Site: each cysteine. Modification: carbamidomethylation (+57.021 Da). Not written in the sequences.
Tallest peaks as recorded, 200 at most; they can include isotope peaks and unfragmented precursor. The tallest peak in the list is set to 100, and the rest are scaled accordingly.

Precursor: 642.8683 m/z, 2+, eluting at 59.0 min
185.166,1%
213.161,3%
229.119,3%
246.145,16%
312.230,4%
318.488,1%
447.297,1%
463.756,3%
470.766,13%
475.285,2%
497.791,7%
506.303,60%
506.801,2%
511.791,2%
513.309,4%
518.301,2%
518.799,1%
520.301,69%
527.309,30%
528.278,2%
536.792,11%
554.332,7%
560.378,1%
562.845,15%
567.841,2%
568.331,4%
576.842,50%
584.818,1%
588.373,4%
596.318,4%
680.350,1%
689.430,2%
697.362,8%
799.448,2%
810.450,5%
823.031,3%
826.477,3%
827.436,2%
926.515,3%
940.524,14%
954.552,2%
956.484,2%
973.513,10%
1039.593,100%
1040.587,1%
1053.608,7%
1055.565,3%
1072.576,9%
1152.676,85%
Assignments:
| m/z | ion |
|---|---|
| 246.15 | y2+ +LN |
| 596.32 | y5+ +HNV |
| 697.36 | y6+ +T |
| 810.45 | y7+ +I |
| 973.51 | y8+ +Y |
| 1072.58 | y9+ +V |
| 536.79 | y9++ |
| 213.16 | b2+ +LV |
| 312.23 | b3+ +V |
| 475.29 | b4+ +Y |
| 588.37 | b5+ +I |
| 689.43 | b6+ +T |
| 826.48 | b7+ +H |
| 940.52 | b8+ +N |
| 470.77 | b8++ |
| 1039.59 | b9+ +V |
| 520.30 | b9++ |
| 1152.68 | b10+ +L |
| 576.84 | b10++ |
| 229.12 | y2-NH3+ |
| 956.48 | y8-NH3+ |
| 1055.57 | y9-NH3+ |
| 528.28 | y9-NH3++ |
| 511.79 | b9-NH3++ |
| 567.84 | b10-H2O++ |
| 568.33 | b10-NH3++ |
| 185.17 | a2+ |
| 447.30 | a4+ |
| 560.38 | a5+ |
Possible sequences:
  LVVYITHNVLN, 0.99
Modifications: none | Monoisotopic mass: 1283.7238 Da | Precursor mass error: -1.3 ppm | Explained intensity: 74% | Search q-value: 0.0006 | Protein: Serine-repeat antigen protein 6 (SERA6, Q9TY96) | Position in protein: 245-255 | Measured neutral mass: 1283.722 Da | Cleavage: one end was not made by the enzyme | Residues whose order the peaks leave open: L1-V2

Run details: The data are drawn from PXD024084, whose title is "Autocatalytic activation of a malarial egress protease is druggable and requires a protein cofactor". The sample was sourced from Plasmodium falciparum 3D7. The sample: material: schizonts (in human erythrocytes); extract: anti-HA immunoprecipitate, SDS-PAGE gel band; fraction: gel band A. Protease used: trypsin. Spectra were recorded on Orbitrap Fusion Lumos using CID fragmentation.